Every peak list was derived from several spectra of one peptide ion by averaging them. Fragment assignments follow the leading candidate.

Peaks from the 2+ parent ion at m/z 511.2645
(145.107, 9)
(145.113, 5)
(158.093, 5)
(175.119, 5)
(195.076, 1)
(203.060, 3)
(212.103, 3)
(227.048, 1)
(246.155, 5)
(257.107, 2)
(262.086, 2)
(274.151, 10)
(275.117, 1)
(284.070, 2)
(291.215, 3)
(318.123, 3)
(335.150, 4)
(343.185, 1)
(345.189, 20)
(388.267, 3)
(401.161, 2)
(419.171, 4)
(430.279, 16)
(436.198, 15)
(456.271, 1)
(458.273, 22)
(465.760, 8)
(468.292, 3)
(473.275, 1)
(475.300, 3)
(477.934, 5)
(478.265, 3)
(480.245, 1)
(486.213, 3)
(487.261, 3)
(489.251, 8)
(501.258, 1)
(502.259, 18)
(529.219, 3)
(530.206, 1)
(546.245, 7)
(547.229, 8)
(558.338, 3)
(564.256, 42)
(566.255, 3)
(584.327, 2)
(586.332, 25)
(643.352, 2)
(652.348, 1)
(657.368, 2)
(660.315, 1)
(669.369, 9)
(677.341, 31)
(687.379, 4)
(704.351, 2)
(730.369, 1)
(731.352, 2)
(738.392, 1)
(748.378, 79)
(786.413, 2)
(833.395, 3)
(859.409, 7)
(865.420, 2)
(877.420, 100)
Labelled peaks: 175.12 y1+ | 335.15 y2+ | 436.20 y3+ | 564.26 y4+ | 677.34 y5+ | 748.38 y6+ | 274.15 b1+ | 345.19 b2+ | 458.27 b3+ | 586.33 b4+ | 687.38 b5+ | 158.09 y1-NH3+ | 318.12 y2-NH3+ | 419.17 y3-NH3+ | 546.25 y4-H2O+ | 547.23 y4-NH3+ | 660.32 y5-NH3+ | 730.37 y6-H2O+ | 731.35 y6-NH3+ | 669.37 b5-H2O+ | 246.16 a1+ | 430.28 a3+ | 558.34 a4+ | 502.26 prec-H2O++ | 262.09 internal TC[Carbamidomethyl] | 145.11 intact tag
Putative peptide: [iTRAQ4plex]-EAIQTC[Carbamidomethyl]R, probability 0.99
PTMs: an iTRAQ 4-plex tag on the N-terminus and carbamidomethylation on C6
Monoisotopic mass: 1020.5144 Da
Intensity explained: 64%
Backbone bonds with an ion: 6 of 6
Protein match: P-type sodium-transporting ATPase4 (ATP4, A0A143ZZK9)
Taxon: Plasmodium falciparum
Residues whose order the peaks leave open: none

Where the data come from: Sample organism: Plasmodium falciparum. MS/MS fragmentation: HCD.